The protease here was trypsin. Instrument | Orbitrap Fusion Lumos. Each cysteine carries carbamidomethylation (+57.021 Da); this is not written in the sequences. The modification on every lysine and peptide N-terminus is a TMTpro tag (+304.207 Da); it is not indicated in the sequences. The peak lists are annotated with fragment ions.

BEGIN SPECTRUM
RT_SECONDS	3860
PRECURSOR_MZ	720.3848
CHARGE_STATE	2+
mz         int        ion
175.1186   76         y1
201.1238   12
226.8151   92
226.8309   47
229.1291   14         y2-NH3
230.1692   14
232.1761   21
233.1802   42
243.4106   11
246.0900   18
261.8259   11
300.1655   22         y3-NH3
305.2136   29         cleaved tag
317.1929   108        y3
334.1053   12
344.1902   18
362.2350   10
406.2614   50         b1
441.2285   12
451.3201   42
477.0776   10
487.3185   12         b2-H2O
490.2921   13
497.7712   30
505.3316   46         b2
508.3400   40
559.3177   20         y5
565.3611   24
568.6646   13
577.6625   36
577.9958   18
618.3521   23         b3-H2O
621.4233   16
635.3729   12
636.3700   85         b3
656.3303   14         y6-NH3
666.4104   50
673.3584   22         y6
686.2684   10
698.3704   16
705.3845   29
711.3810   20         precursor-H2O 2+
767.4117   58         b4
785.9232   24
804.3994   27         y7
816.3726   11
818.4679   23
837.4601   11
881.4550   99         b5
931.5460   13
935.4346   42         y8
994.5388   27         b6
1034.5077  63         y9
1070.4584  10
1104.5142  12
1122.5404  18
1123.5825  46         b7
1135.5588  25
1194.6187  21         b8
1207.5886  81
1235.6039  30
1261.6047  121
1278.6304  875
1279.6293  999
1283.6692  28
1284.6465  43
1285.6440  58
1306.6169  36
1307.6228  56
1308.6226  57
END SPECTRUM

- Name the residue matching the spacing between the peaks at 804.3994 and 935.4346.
  Measured gap 131.0352 versus residue mass 131.0405: a match to methionine (M).

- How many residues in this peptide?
  Length: 10 residues.

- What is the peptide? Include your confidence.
  TVMMNLEAAR
Reliability: secure, 99%
Also possible: none found

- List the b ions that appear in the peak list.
  b1, b2, b3, b4, b5, b6, b7 and b8.